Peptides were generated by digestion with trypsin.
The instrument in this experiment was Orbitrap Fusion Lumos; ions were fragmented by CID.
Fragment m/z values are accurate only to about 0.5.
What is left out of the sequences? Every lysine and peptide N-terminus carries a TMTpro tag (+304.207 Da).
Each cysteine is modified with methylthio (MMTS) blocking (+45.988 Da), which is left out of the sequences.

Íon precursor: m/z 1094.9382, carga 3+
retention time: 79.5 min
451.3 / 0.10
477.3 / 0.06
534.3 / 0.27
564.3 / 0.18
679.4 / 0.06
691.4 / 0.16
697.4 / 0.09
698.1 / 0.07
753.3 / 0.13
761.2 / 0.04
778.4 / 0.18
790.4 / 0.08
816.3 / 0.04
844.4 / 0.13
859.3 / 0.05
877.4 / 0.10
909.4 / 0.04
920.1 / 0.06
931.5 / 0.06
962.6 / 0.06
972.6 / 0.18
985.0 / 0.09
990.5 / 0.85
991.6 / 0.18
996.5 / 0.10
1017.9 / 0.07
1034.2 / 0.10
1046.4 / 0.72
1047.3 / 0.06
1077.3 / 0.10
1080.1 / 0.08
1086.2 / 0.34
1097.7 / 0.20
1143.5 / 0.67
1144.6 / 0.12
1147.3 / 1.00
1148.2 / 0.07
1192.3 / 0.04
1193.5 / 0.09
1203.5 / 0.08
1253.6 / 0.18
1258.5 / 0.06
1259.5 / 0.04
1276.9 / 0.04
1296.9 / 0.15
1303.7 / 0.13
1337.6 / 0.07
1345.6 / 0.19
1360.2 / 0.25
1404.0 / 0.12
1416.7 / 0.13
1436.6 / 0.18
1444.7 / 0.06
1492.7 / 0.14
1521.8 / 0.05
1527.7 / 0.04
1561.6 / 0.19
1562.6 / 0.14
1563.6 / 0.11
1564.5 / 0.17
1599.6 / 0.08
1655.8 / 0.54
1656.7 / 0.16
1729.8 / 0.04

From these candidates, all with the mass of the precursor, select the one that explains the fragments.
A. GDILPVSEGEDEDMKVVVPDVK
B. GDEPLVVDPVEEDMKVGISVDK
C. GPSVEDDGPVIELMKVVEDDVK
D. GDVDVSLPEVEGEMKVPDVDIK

It's D: GDVDVSLPEVEGEMKVPDVDIK. Number of matched b and y ions: 6 for A, 6 for B, 3 for C and 23 for D.

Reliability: very high, 99%
Labelled peaks: 451.3 is y1; 477.3 is b2; 564.3 is y2; 679.4 is y3; 691.4 is b4; 778.4 is y4; 790.4 is b5; 816.3 is b13^2+; 877.4 is b6; 920.1 is y11^2+; 962.6 is a7; 972.6 is y6-18 or b7-18; 985.0 is y12^2+; 990.5 is y6 or b7; 1034.2 is y13^2+; 1097.7 is b15^2+; 1147.3 is y15^2+ or b16^2+; 1203.5 is y16^2+; 1253.6 is b18^2+; 1296.9 is y18^2+; 1360.2 is b20^2+; 1404.0 is y20^2+; 1416.7 is b21^2+; 1444.7 is b11; 1521.8 is y8